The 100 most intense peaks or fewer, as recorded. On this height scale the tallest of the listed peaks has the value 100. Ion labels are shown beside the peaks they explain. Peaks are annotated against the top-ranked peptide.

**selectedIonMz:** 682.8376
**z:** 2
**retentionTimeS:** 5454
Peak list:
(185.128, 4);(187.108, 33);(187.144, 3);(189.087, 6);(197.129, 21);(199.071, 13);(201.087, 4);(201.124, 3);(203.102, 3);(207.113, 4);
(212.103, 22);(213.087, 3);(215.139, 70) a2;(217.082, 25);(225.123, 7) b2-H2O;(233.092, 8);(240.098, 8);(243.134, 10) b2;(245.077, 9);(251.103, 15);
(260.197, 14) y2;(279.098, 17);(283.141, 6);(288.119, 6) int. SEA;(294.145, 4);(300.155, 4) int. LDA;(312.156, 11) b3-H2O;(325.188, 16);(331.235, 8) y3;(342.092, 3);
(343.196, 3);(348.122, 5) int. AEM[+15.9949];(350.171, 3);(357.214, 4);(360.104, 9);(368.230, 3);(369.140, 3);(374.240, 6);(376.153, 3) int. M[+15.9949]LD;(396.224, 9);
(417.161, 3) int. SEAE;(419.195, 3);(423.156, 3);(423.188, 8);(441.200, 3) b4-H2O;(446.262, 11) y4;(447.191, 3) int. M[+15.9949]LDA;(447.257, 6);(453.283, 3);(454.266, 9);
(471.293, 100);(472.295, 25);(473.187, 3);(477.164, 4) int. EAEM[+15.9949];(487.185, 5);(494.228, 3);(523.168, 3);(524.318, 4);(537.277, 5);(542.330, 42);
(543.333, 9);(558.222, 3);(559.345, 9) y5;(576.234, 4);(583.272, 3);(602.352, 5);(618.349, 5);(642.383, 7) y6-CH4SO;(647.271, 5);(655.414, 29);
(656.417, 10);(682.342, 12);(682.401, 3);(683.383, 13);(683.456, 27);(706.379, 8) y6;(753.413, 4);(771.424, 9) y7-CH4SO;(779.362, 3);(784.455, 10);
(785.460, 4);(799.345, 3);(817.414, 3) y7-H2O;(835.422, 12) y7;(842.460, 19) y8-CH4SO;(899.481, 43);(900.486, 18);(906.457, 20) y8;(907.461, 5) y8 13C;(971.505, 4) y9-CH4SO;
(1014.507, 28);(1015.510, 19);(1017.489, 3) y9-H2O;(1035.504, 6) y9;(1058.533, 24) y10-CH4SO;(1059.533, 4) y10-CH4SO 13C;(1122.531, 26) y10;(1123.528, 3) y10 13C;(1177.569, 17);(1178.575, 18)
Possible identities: {"EISEAEM[+15.9949]LDAIK": 0.99}
Mods: oxidation on M7
Calculated mass: 1363.6541 Da
Matched intensity: 29%
Cleavages seen: 9 of 11
Protein's organism: Chlorobaculum tepidum
Precursor neutral mass: 1363.661 Da
Probable co-eluting peptide: SVYDNEIAPNLK [z=2] - 187.108 b2, 350.171 b3, 374.240 y3, 471.293 y4, 542.330 y5, 655.414 y6, 784.455 y7

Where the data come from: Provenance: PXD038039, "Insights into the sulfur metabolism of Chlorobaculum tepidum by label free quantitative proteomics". The sample derives from Chlorobaculum tepidum TLS. Recorded for this sample: material: whole cell lysate; time: 20 hours post incubation. The digest was prepared with trypsin. The spectra were recorded with HCD fragmentation.